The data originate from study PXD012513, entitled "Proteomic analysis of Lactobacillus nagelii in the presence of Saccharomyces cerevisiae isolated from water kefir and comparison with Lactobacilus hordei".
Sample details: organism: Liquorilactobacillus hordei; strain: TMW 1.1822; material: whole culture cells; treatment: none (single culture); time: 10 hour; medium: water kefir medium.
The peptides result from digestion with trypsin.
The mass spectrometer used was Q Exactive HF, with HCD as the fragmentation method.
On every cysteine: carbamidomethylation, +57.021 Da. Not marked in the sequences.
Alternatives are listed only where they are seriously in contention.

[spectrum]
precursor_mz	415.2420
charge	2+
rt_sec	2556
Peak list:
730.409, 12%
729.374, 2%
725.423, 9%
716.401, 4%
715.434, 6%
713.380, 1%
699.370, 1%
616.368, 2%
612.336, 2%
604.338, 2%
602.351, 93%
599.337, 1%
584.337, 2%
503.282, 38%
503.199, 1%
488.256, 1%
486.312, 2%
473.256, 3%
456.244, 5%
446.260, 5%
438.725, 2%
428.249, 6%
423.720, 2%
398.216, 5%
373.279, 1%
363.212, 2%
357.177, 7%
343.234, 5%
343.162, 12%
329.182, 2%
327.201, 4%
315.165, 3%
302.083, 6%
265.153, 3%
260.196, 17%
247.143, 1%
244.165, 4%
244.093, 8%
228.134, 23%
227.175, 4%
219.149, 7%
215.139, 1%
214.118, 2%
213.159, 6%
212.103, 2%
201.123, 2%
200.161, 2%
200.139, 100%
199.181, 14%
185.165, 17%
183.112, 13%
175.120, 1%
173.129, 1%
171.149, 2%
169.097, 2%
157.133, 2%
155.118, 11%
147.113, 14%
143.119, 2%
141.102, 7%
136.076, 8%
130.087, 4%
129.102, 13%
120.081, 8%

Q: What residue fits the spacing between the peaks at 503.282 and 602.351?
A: Measured gap 99.069 versus residue mass 99.068: a match to valine (V).

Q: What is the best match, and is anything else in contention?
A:
* NIVGGEIK | 99%

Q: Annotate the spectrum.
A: y1-H2O at 129.10; y1-NH3 at 130.09; y1 at 147.11; int. IV-CO at 185.17; a2 at 200.14; int. IV at 213.16; int. VGG at 214.12; b2 at 228.13; int. GGE at 244.09; y2 at 260.20; b3 at 327.20; int. VGGE at 343.16; int. GGEI at 357.18; y4-H2O at 428.25; y4 at 446.26; y5 at 503.28; y6-H2O at 584.34; y6 at 602.35; y7 at 715.43

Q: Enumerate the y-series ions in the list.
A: y1, y2, y4, y5, y6 and y7.

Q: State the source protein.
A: UPF0145 protein BSQ50_03940 (BSQ50_03940, A0A3Q8CNQ7, Liquorilactobacillus nagelii), residues 43 to 50; number of other genes with the same peptide: 1.